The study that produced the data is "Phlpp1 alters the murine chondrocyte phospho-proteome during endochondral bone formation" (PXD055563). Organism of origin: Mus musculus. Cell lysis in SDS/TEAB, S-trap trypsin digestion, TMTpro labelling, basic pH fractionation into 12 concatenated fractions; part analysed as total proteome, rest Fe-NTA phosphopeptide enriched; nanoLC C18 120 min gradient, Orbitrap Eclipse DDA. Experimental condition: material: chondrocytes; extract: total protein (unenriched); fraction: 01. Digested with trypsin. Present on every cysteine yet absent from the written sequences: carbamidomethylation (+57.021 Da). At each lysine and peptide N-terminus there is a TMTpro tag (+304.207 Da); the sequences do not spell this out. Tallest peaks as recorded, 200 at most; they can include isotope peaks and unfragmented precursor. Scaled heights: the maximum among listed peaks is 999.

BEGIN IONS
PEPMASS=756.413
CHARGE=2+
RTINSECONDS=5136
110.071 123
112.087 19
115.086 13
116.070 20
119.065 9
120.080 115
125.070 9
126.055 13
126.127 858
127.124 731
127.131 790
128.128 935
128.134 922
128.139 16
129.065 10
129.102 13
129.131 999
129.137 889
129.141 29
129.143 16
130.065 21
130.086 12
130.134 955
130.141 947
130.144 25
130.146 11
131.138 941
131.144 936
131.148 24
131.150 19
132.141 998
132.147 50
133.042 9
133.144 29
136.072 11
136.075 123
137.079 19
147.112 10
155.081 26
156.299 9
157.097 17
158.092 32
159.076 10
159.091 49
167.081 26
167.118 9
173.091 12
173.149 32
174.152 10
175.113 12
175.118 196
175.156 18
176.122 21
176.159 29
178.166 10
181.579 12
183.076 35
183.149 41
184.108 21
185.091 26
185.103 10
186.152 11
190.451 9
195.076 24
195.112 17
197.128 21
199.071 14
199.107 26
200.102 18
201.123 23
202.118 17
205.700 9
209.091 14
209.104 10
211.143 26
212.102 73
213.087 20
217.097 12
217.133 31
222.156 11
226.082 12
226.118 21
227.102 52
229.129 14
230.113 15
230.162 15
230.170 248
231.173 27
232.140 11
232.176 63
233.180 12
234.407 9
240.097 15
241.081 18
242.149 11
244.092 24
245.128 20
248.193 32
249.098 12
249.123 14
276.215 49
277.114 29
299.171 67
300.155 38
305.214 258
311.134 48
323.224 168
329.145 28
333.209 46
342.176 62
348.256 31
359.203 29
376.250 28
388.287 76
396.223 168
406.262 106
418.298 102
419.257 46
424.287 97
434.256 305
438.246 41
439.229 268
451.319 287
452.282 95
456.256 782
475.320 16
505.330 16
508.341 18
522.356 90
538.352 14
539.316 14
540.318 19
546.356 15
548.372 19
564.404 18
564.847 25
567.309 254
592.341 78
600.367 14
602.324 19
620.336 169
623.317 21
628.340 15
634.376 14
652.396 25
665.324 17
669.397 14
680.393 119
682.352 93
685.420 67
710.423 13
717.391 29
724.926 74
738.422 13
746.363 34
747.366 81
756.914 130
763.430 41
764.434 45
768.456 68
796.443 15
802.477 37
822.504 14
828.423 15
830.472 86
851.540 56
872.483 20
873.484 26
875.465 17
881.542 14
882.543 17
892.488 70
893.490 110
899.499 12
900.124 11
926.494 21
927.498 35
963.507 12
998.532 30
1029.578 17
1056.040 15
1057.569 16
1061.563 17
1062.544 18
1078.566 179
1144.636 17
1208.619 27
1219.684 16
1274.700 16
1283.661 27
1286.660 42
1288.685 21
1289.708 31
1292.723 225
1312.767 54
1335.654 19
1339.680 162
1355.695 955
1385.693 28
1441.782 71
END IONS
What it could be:
* EWPLPEPPSR (confident)
Elemental formula: C64[13C]7H107N15[15N]2O19
Monoisotopic mass: 1510.8105 Da
Intensity explained: 67%
Source protein: Lipase maturation factor 1 (Lmf1, Q3U3R4)
Taxon: Mus musculus
Neutral mass: 1510.811 Da
Order not shown by the fragments: P5-E6, P8-S9
Matched peaks: y1 +R at 175.118; y3 +PS at 359.203; y4 +P at 456.256; y6 +PE at 682.352; y8 +PL at 892.488; y9 +W at 1078.566; b1 +E at 434.256; b2 +W at 620.336; b3 +P at 717.391; b4 +L at 830.472; y1-NH3 at 158.092; y3-NH3 at 342.176; y4-H2O at 438.246; y4-NH3 at 439.229; y6-NH3 at 665.324; y8-NH3 at 875.465; b2-H2O at 602.324; a1 at 406.262; a2 at 592.341; a4 at 802.477; immonium R-NH3 at 112.087; immonium W at 159.091; cleaved tag at 305.214; reporter ion at 126.127; reporter ion at 127.124; reporter ion at 127.131; reporter ion at 128.128; reporter ion at 128.134; reporter ion at 128.139; reporter ion at 129.131; reporter ion at 129.137; reporter ion at 129.141; reporter ion at 129.143; reporter ion at 130.134; reporter ion at 130.141; reporter ion at 130.144; reporter ion at 130.146; reporter ion at 131.138; reporter ion at 131.144; reporter ion at 131.148; reporter ion at 131.150; reporter ion at 132.141; reporter ion at 132.147; reporter ion at 133.144; y1 isotope at 176.122